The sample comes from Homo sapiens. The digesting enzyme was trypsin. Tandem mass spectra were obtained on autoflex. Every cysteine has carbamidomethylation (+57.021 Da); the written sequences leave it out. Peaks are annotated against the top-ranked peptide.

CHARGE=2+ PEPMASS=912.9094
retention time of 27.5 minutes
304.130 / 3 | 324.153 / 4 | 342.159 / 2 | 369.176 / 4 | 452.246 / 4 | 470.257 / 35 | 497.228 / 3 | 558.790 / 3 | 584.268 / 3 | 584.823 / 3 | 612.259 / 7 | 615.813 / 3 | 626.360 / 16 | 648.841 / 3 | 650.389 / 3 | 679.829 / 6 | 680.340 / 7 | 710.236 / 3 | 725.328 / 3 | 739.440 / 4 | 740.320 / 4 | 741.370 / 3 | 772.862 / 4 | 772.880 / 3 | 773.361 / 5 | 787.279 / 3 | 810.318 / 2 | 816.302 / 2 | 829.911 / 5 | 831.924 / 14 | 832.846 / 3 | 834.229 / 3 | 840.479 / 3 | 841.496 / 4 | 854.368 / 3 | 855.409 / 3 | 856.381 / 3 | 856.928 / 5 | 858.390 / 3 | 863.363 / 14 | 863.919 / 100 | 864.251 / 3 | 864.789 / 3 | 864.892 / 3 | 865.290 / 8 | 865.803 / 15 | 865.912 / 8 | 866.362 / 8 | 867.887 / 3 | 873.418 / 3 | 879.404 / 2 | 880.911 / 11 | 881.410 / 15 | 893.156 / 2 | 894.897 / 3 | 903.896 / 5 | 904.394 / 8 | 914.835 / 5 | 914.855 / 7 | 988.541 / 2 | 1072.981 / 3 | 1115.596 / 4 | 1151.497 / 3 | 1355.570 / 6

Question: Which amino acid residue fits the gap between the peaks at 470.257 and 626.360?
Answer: It works out to 156.103, which fits arginine (R) (residue mass 156.101).

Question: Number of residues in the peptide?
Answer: It has 15 residues.

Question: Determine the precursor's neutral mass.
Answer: Taking the proton mass 1.00728 off the m/z and then multiplying by 2 gives 1823.804 Da.

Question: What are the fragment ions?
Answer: internal-PPE (324.153), b4-98 (369.176), y4-18 (452.246), y4 (470.257), b5-98 (497.228), b6-98 (612.259), y10(2+) (615.813), y5 (626.360), y11(2+) (679.829), b6 (710.236), y6 (739.440), b7-98 (740.320), y13(2+) (772.880), y7 (840.479), parent-98(2+) (863.919), parent-64(2+) (880.911), parent-64(2+) iso1 (881.410), parent-18(2+) (903.896), parent-17(2+) (904.394), y9 (1115.596), b11 (1355.570)

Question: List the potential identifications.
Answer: S(+79.97)LGEQDQM(+15.99)TLRPPEK
Match probability: 99%
Could also be: -